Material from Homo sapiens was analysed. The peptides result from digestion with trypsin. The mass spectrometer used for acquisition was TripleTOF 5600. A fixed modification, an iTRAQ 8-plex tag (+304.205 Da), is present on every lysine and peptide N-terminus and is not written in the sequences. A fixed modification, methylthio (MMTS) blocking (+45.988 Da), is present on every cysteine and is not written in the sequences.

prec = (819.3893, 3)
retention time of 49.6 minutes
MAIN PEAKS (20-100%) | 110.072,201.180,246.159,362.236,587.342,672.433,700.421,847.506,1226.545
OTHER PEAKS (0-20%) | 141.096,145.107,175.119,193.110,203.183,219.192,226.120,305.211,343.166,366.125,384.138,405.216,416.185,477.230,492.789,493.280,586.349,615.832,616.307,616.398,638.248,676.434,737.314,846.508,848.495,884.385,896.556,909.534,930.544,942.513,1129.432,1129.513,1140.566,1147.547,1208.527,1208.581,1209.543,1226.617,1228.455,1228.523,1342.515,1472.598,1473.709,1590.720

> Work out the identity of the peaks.
175.119 = y1; 246.159 = y2; 638.248 = y5; 737.314 = y6; 884.385 = y7; 1226.545 = y11; 1472.598 = y13; 362.236 = b1; 587.342 = b3; 700.421 = b4; 847.506 = b5; 492.789 = b6++; 615.832 = b8++; 343.166 = y3-H2O; 1208.527 = y11-H2O; 226.120 = internal PQ; 384.138 = internal HMD; 405.216 = internal GTFV; 110.072 = imm. H

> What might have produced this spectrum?
GPQLFHMDPSGTFVQCDAR
ID confidence: 99%